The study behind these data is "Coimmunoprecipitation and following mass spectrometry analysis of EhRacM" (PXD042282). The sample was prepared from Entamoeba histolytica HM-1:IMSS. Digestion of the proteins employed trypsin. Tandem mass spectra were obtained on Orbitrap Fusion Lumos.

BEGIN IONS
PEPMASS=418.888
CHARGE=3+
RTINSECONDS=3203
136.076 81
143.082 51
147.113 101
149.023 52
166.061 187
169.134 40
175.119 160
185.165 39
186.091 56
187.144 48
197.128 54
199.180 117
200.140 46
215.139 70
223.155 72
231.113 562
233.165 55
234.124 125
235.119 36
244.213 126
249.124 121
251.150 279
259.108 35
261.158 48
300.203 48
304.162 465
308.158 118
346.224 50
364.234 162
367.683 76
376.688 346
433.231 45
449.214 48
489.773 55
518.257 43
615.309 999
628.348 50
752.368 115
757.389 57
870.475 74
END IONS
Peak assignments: y1 +R 175.119, y2 +E 304.162, y4 +VD 518.257, y5 +P 615.309, y5++ 308.158, y6 +H 752.368, y6++ 376.688, y7++ +I 433.231, y8++ +L 489.773, y6-H2O++ 367.683, b2-H2O 259.108, a2 249.124, int(PV-CO) 169.134, int(PV) 197.128, int(IH-CO) 223.155, int(FL-CO) 233.165, int(HP) 235.119, int(IH) 251.150, int(FL) 261.158, int(LIH) 364.234, int(HPVD) 449.214
Matches:
* EFLIHPVDER (almost certain)
Molecular formula: C57H87N15O17; Calculated monoisotopic mass: 1253.6404 Da; Bonds covered: 7 of 9; Protein match: Uncharacterized protein (EHI_120590, C4M8X0); Organism: Entamoeba histolytica; Order not fixed by the main ion series: E1-F2, V7-D8